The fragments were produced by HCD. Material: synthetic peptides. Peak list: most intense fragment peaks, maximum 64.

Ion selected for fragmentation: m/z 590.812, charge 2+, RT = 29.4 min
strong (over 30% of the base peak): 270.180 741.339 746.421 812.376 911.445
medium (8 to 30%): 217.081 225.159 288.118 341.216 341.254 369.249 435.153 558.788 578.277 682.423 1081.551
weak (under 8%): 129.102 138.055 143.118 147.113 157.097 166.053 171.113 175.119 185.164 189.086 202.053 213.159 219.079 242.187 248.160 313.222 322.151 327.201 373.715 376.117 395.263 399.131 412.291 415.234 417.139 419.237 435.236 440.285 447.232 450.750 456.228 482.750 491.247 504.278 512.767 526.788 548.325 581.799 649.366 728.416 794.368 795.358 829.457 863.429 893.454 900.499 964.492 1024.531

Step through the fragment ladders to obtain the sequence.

The precursor ion (m/z 590.812, charge 2+) has a neutral mass of 1179.609 Da.

The y ladder begins at 19.018 (water plus a proton) and is read from the C-terminus:
y1 147.113: +128.095 = K
y2 248.160: +101.047 = T
y4 491.247: +243.087 = a gap that fits D + Q, or E + N, or G + W (order open)
y5 578.277: +87.030 = S
y6 741.339: +163.062 = Y
y7 812.376: +71.037 = A
y8 911.445: +99.069 = V
y9 1024.531: +113.086 = L/I
y10 1081.551: +57.020 = G
MH+ - last y ion: 99.07 = V

Reading the b ions from the N-terminus, with a proton (1.007) as the start:
b? 157.097: +156.090 = a gap that fits R, or G + V (order open)
b? 270.180: +113.083 = L/I
b? 369.249: +99.069 = V
b? 440.285: +71.036 = A

Partial sequence: VGLVAYS[243.087 Da]TK. Any L could be I.

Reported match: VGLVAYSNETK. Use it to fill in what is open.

NE weighs 243.086, for the gap of 243.087.
The whole peptide comes to 1179.614 Da, against 1179.609 measured.

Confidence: high, 99%
Explained peaks: a2 at 129.102, int. GL-CO at 143.118, y1 at 147.113, b2 at 157.097, int. GL at 171.113, int. LV-CO at 185.164, int. LV at 213.159, a3 at 242.187, y2 at 248.160, b3 at 270.180, int. GLVA at 341.216, a4 at 341.254, b4 at 369.249, a5 at 412.291, b5 at 440.285, y8²⁺ at 456.228, y4 at 491.247, y9²⁺ at 512.767, y5 at 578.277, y6 at 741.339, y7-H2O at 794.368, y7 at 812.376, y8 at 911.445, y9 at 1024.531, y10 at 1081.551